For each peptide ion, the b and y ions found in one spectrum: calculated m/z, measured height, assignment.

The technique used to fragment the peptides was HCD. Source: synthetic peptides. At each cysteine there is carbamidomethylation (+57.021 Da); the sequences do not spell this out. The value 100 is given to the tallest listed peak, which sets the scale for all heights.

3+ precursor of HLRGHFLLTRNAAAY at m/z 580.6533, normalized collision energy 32
1) 182.081[100] y1+
2) 744.421[73] b13++
3) 779.939[62] b14++
4) 374.704[61] b6++
5) 431.246[40] b7++
6) 879.468[34] y8+
7) 253.118[29] y2+
8) 601.332[28] b5+
9) 708.902[24] b12++
10) 301.169[24] b5++
11) 992.552[16] y9+
12) 801.947[11] y14++
13) 487.788[8] b8++
14) 673.384[8] b11++
15) 748.400[8] b6+
16) 464.273[6] b4+
17) 251.150[5] b2+
18) 1139.621[4] y10+
19) 861.484[3] b7+
20) 616.362[3] b10++
21) 407.251[2] b3+
22) 538.312[1] b9++
23) 974.568[1] b8+
24) 324.155[1] y3+
25) 204.129[1] b3++
26) 232.640[1] b4++

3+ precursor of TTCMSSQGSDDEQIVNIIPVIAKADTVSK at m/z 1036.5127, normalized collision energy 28
1) 1128.662[100] y11+
2) 564.835[34] y11++
3) 1241.746[24] y12+
4) 363.133[18] b3+
5) 819.457[16] y8+
6) 1156.621[14] y22++
7) 1468.873[12] y14+
8) 620.325[10] y6+
9) 621.377[10] y12++
10) 1307.682[9] y25++
11) 932.541[9] y9+
12) 581.206[8] b5+
13) 494.174[8] b4+
14) 748.420[7] y7+
15) 1264.166[7] y24++
16) 796.296[7] b7+
17) 434.261[6] y4+
18) 147.113[6] y1+
19) 234.145[6] y2+
20) 1567.942[6] y15+
21) 1354.830[6] y13+
22) 203.103[5] b2+
23) 1373.202[4] y26++
24) 1084.594[4] y20++
25) 1220.650[4] y23++
26) 549.288[4] y5+
27) 1453.218[4] y27++
28) 516.308[3] y10++
29) 853.318[3] b8+

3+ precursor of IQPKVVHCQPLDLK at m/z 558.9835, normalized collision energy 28
1) 717.400[100] y12++
2) 260.197[24] y2+
3) 242.150[23] b2+
4) 708.377[15] b12++
5) 585.361[6] y5+
6) 1010.509[5] y8+
7) 147.113[4] y1+
8) 873.450[4] y7+
9) 604.826[3] y10++
10) 1109.577[2] y9+
11) 668.874[2] y11++
12) 1208.646[2] y10+
13) 545.795[2] b9++
14) 505.758[2] y8++
15) 375.224[1] y3+
16) 437.229[1] y7++
17) 713.419[1] y6+
18) 802.493[1] b7+
19) 555.292[1] y9++
20) 1090.583[1] b9+
21) 481.766[1] b8++
22) 781.430[1] y13++
23) 665.434[1] b6+
24) 401.750[1] b7++
25) 566.366[1] b5+

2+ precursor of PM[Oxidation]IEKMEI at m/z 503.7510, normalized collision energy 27
1) 438.204[100] b7++
2) 245.095[94] b2+
3) 762.407[76] y6+
4) 909.442[45] y7+
5) 487.222[42] b4+
6) 649.323[39] y5+
7) 132.102[32] y1+
8) 615.317[27] b5+
9) 746.358[26] b6+
10) 875.400[26] b7+
11) 358.180[23] b3+
12) 520.280[17] y4+
13) 261.145[10] y2+
14) 392.185[9] y3+
15) 455.225[9] y7++
16) 373.682[4] b6++

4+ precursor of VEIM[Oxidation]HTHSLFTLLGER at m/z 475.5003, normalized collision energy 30
1) 361.183[100] y3+
2) 474.267[81] y4+
3) 175.119[26] y1+
4) 606.298[26] b10++
5) 532.763[25] b9++
6) 476.221[23] b8++
7) 656.821[16] b11++
8) 229.118[16] b2+
9) 587.351[12] y5+
10) 237.637[9] y4++
11) 304.162[5] y2+
12) 688.399[3] y6+
13) 294.179[3] y5++
14) 586.825[3] y10++
15) 626.297[2] b5+
16) 951.435[2] b8+
17) 864.403[2] b7+
18) 342.202[2] b3+

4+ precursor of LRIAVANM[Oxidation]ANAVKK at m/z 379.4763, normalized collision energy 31
1) 454.314[100] b4+
2) 553.382[36] b5+
3) 270.192[24] b2+
4) 383.277[23] b3+
5) 147.113[23] y1+
6) 630.393[19] y6+
7) 275.208[18] y2+
8) 446.239[14] y8++
9) 559.356[11] y5+
10) 481.758[11] y9++
11) 389.218[9] y7++
12) 445.313[8] y4+
13) 624.419[7] b6+
14) 777.429[6] y7+
15) 374.276[5] y3+
16) 315.700[5] y6++
17) 227.660[4] b4++
18) 738.462[3] b7+
19) 280.182[2] y5++
20) 443.252[2] b8++
21) 223.160[1] y4++
22) 531.292[1] y10++
23) 891.472[1] y8+
24) 623.353[1] y12++

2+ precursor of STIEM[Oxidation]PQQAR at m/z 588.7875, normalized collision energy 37
1) 599.326[100] y5+
2) 875.404[18] y7+
3) 746.361[17] y6+
4) 189.087[11] b2+
5) 175.119[10] y1+
6) 300.167[7] y5++
7) 374.215[7] y3+
8) 246.156[6] y2+
9) 431.214[5] b4+
10) 502.273[5] y4+
11) 988.488[4] y8+
12) 302.171[3] b3+
13) 373.684[2] y6++
14) 438.206[1] y7++
15) 578.249[1] b5+